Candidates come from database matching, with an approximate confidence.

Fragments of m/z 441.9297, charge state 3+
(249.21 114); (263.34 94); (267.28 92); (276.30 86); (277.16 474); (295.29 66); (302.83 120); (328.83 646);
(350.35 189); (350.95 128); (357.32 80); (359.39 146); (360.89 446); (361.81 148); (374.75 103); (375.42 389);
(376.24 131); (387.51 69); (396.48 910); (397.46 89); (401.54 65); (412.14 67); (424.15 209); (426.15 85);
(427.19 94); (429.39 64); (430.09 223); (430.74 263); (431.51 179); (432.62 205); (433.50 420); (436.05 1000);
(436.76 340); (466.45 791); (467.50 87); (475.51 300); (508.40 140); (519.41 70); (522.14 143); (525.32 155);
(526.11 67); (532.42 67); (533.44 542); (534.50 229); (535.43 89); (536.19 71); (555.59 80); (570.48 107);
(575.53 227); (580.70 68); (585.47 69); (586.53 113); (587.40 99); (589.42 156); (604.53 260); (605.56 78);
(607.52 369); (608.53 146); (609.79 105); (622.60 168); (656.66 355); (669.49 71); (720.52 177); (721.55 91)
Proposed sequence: HLSLGVLASAVTR, probability 99%
Modifications: none; Formula: C58H102N18O17; Calculated monoisotopic mass: 1322.7670 Da; Cleavages seen: 7 of 12; Observed mass: 1322.767 Da; Order not shown by the fragments: H1-G5, S9-A10
Peak labels:
| m/z | ion |
|---|---|
| 276.30 | y_2 |
| 295.29 | b_6-H2O^2 |
| 302.83 | y_6^2 |
| 357.32 | y_3-H2O |
| 359.39 | y_7^2 |
| 360.89 | b_7^2 |
| 375.42 | y_3 |
| 376.24 | y_3 iso1 |
| 387.51 | b_8-H2O^2 |
| 396.48 | b_8^2 |
| 429.39 | y_4-NH3 |
| 436.05 | parent-H2O^3 |
| 466.45 | b_10-H2O^2 |
| 475.51 | b_10^2 |
| 508.40 | b_5 |
| 533.44 | y_5 |
| 534.50 | y_5 iso1 |
| 575.53 | b_12^2 |
| 604.53 | y_6 |
| 605.56 | y_6 iso1 |
| 607.52 | b_6 |
| 608.53 | b_6 iso1 |
| 720.52 | b_7 |
| 721.55 | b_7 iso1 |

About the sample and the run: The sample comes from Selaginella moellendorffii. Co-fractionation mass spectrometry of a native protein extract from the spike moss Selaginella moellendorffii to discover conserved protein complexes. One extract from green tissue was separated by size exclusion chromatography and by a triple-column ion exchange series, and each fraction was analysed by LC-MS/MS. Native extract in Tris/NaCl/NP40 buffer; SEC or triple-column ion exchange (PolyWax, PolyWax, PolyCAT) HPLC fractionation; SP3 or ultrafiltration buffer exchange, reduction/alkylation, trypsin digest, C18 desalting; 75 min data-dependent LC-MS/MS on Orbitrap Fusion/Lumos. Sample conditions: run type: fraction series; material: green tissue; extract: native protein extract, size exclusion chromatography; fraction: SEC fraction 04. The sample was digested using trypsin. The measurements were made on Orbitrap Fusion Lumos. Fragment tolerance: 0.5 m/z.